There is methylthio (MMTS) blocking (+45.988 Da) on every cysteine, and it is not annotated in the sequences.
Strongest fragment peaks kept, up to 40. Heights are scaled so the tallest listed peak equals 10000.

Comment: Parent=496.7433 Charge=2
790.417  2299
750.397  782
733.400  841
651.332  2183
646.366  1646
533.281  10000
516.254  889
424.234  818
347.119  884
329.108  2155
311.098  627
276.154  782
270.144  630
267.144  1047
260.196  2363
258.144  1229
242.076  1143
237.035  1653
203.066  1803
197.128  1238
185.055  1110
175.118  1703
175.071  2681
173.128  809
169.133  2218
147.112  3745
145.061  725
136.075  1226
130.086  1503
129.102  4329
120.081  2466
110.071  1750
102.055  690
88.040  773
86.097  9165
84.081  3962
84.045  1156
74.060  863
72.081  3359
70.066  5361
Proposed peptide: DSGSLPFNR [very high]
Elemental formula: C42H65N13O15 | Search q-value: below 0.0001 | Organism: Saccharomyces cerevisiae | Order not fixed by the main ion series: D1-S2, P6-N8
Assigned peaks: {"70.07": "immonium P", "86.10": "immonium L/I", "88.04": "a1+", "120.08": "immonium F", "145.06": "SG internal", "175.07": "a2+", "175.12": "y1+", "185.06": "b2-H2O+", "203.07": "b2+", "242.08": "b3-H2O+", "258.14": "GSL internal", "267.14": "y4++", "329.11": "b4-H2O+", "347.12": "b4+", "516.25": "y4-NH3+", "533.28": "y4+", "646.37": "y5+", "733.40": "y6+", "790.42": "y7+"}

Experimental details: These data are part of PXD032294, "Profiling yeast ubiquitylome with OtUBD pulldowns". The specimen is from Saccharomyces cerevisiae. Recorded for this sample: material: whole cell lysate, affinity pulldown eluate; medium: YPD; time: mid-exponential phase. Proteins were cut into peptides with trypsin. Acquired on Q Exactive.